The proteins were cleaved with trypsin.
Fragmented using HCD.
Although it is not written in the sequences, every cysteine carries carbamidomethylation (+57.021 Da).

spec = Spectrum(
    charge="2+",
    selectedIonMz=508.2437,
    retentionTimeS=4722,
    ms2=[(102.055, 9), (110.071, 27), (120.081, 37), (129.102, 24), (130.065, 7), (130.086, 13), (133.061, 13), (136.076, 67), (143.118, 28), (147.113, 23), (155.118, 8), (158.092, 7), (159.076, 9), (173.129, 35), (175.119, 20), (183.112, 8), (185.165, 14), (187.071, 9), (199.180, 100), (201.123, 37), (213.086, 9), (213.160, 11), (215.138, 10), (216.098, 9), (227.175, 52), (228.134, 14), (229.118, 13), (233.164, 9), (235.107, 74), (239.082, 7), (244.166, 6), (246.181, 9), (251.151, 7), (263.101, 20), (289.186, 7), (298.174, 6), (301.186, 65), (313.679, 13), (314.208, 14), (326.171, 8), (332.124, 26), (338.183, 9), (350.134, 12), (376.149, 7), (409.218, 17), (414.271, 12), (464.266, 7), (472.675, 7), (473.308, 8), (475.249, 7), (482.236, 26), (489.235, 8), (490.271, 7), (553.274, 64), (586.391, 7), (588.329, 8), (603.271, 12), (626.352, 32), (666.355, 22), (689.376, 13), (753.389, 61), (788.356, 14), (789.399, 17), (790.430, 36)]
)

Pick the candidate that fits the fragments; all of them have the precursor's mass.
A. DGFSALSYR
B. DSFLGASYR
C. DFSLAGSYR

Option: C; peptide: DFSLAGSYR.

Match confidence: 0.99
Marked peaks:
| m/z | ion |
|---|---|
| 175.119 | y1 |
| 338.183 | y2 |
| 482.236 | y4 |
| 553.274 | y5 |
| 666.355 | y6 |
| 753.389 | y7 |
| 263.101 | b2 |
| 350.134 | b3 |
| 158.092 | y1-NH3 |
| 332.124 | b3-H2O |
| 235.107 | a2 |
| 216.098 | int(AGS) |
| 120.081 | imm. F |
| 136.076 | imm. Y |